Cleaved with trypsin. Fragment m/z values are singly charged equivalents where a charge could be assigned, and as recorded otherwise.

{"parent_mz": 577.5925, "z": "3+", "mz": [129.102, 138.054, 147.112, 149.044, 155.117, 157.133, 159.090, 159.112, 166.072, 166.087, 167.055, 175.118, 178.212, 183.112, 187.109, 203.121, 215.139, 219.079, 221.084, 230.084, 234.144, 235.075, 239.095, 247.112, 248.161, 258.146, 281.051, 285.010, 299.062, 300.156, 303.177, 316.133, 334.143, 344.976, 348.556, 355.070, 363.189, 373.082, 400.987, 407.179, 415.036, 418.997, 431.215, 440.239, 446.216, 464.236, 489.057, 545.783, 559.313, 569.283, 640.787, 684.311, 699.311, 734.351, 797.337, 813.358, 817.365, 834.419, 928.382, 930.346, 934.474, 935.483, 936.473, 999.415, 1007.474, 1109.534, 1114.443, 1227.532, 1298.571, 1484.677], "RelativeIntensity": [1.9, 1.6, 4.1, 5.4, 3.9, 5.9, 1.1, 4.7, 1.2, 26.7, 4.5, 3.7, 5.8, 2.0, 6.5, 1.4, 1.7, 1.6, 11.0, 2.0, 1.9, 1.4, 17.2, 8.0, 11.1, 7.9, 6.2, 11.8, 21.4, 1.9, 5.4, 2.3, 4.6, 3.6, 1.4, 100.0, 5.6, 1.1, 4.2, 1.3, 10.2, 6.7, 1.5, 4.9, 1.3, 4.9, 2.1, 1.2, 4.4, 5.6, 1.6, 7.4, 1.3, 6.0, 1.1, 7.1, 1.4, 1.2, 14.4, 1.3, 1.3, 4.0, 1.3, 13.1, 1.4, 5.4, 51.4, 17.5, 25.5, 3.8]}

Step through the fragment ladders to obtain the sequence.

For precursor m/z 577.5925 and charge 3+: neutral mass 1729.756 Da.

y ions, from the C-terminus, starting at water plus a proton (19.018):
y1 175.118: +156.100 = R
y2 303.177: +128.059 = Q
y3 440.239: +137.062 = H
y4 569.283: +129.044 = E
y5 684.311: +115.028 = D
y6 813.358: +129.047 = E
y7 928.382: +115.024 = D
y8 999.415: +71.033 = A
y9 1114.443: +115.028 = D
y10 1227.532: +113.089 = L/I
y11 1298.571: +71.039 = A
y13 1484.677: +186.106 = a gap that fits S + V (order open)
Gap from the last y ion to MH+: 246.09 = a gap that fits D + M, or M(+15.99) + V (order open)

Here is the b series, read from the N-terminus and starting from a proton (1.007):
b2 247.112: +246.105 = a gap that fits M(+15.99) + V (order open)
b3 334.143: +87.031 = S

b 334.143 plus y 1298.571 differs from the neutral mass plus two protons by 99.06 = V

From these steps alone: [246.105]SVALDADEDEHQR. I and L are not distinguished.

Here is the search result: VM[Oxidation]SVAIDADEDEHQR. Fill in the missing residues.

VM[Oxidation] weighs 246.104, for the gap of 246.105.
Total: 1729.758 Da calculated, 1729.756 Da from the precursor.

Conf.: secure, 99%
Explained peaks: 175.12 is y1 | 183.11 is b2-CH4SO | 247.11 is b2 | 258.15 is int(SVA) | 300.16 is int(AID) | 303.18 is y2 | 316.13 is b3-H2O | 334.14 is b3 | 407.18 is y6²⁺ | 440.24 is y3 | 569.28 is y4 | 640.79 is y11-H2O²⁺ | 684.31 is y5 | 699.31 is y12²⁺ | 813.36 is y6 | 928.38 is y7 | 999.42 is y8 | 1114.44 is y9 | 1227.53 is y10 | 1298.57 is y11 | 1484.68 is y13